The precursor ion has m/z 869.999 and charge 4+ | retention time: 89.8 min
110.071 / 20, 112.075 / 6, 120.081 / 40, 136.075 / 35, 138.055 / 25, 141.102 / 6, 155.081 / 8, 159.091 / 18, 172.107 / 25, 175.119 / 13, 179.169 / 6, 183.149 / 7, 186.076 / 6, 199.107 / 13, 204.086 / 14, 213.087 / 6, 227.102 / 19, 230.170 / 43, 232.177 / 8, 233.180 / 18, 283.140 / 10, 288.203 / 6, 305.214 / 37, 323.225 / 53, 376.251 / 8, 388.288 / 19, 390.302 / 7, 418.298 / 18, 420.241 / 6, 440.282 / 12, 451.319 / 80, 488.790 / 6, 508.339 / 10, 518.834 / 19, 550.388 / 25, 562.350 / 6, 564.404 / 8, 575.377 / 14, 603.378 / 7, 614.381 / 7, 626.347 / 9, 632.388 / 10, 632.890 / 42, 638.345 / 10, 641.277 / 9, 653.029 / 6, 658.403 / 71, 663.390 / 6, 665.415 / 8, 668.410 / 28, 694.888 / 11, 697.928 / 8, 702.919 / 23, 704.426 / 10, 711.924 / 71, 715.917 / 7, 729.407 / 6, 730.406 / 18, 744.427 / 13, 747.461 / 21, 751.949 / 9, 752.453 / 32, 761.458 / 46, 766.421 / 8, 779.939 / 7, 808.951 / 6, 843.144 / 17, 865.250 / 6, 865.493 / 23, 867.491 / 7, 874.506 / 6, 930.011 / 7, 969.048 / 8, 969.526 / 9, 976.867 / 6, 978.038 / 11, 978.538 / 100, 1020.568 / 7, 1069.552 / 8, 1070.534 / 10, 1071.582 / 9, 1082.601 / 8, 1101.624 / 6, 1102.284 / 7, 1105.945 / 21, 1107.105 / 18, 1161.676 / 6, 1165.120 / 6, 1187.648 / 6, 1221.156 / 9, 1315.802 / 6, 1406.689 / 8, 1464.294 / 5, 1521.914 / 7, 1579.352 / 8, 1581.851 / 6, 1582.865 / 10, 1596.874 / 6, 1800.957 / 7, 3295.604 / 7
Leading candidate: [TMTpro]-LK[TMTpro]GEIDASVPELEGDLRGPQVDVK[TMTpro]
Probability correct: 99%
Runners-up: none
Chemical formula: C135[13C]21H261N33[15N]6O48
Calculated monoisotopic mass: 3475.9708 Da
Bonds covered: 16 of 23
From protein: Neuroblast differentiation-associated protein AHNAK (AHNAK, Q09666)
Protein positions: 1795-1818
Fragment ions: y1 (451.319), y2 (550.388), y3 (665.415), y9 (1315.802), y9^2 (658.403), y10^2 (715.917), y11^2 (744.427), y12^2 (808.951), y13^2 (865.493), y14^2 (930.011), y15^2 (978.538), y17^2 (1071.582), y18^2 (1107.105), y20^2 (1221.156), y23^3 (1020.568), b1 (418.298), b4^2 (518.834), b5^2 (575.377), b6^2 (632.890), b7^2 (668.410), b8^2 (711.924), b9 (1521.914), b9^2 (761.458), b11^2 (874.506), b22^2 (1464.294), y4-17 (747.461), y15-18^2 (969.526), b8-18^2 (702.919), b9-18^2 (752.453), a1 (390.302), int GP (155.081), int PE-28 (199.107), int PE (227.102), int GPQ (283.140), int PELEGD (641.277), cleaved tag (305.214)

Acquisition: The sample was obtained from Homo sapiens. enzyme=trypsin. Mass spectrometer: Orbitrap Exploris 480. Fragmentation method: HCD.